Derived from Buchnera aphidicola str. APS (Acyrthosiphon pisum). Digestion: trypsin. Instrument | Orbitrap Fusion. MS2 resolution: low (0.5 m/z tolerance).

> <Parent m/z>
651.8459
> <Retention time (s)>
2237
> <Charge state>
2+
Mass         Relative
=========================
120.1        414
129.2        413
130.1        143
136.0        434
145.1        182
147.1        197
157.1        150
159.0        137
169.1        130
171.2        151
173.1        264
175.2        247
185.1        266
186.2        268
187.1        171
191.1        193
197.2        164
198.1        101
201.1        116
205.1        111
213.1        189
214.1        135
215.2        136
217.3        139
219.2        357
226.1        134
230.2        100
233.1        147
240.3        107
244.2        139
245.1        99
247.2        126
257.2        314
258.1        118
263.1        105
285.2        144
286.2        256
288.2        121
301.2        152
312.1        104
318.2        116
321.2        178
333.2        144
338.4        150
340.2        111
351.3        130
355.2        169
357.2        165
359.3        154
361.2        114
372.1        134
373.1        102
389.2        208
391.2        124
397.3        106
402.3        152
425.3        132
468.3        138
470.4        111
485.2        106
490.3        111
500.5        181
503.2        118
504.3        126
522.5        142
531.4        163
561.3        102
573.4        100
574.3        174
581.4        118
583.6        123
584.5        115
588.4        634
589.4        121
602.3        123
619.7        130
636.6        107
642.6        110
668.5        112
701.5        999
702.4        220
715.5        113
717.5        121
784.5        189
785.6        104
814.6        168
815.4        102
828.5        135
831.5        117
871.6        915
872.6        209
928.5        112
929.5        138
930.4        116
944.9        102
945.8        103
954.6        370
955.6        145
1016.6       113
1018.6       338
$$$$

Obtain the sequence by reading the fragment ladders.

The precursor at m/z 651.8459, charge 2+, has a neutral mass of 1301.677 Da.

y ladder (C-terminus first), start = water + proton (19.018):
y1 175.2: +156.2 = R
y3 402.3: +227.1 = perhaps A + R, or K/Q + V, or L/I + N (order unknown)
y4 531.4: +129.1 = E
y5 588.4: +57.0 = G
y6 701.5: +113.1 = L/I
y7 814.6: +113.1 = L/I
y8 871.6: +57.0 = G
y9 1018.6: +147.0 = maybe F, or M(+15.99)
From the final y ion to the full peptide (MH+): 284.1 = perhaps F + H, or H + M(+15.99), or K/Q + R (order unknown)

b-ion series, N-terminus onward, starting at 1.007 (a proton):
b? 129.2: +128.2 = perhaps K/Q, or A + G (order unknown)
b? 186.2: +57.0 = G
b? 285.2: +99.0 = V
b? 602.3: +317.1 = perhaps M + W (order unknown)
b? 715.5: +113.2 = L/I

Result: [gap 128.2]GV[gap 147.0]GLLGE[gap 227.1]R, incomplete where a mass is shown. Leu and Ile weigh the same, so both are written L.

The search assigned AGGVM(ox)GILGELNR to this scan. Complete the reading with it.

128.2 Da is AG, whose residues add up to 128.059.
147.0 Da is M(ox), whose residues add up to 147.035.
227.1 Da is LN, whose residues add up to 227.127.
Calculated mass 1301.676 Da; observed 1301.677 Da.

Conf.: 99%
Fragment assignments:
  175.2 y1
  402.3 y3
  531.4 y4
  588.4 y5
  701.5 y6
  814.6 y7
  871.6 y8
  1018.6 y9
  129.2 b2
  186.2 b3
  285.2 b4
  602.3 b7
  715.5 b8
  157.1 y1-H2O
  589.4 y5 isotope
  702.4 y6 isotope
  815.4 y7 isotope
  872.6 y8 isotope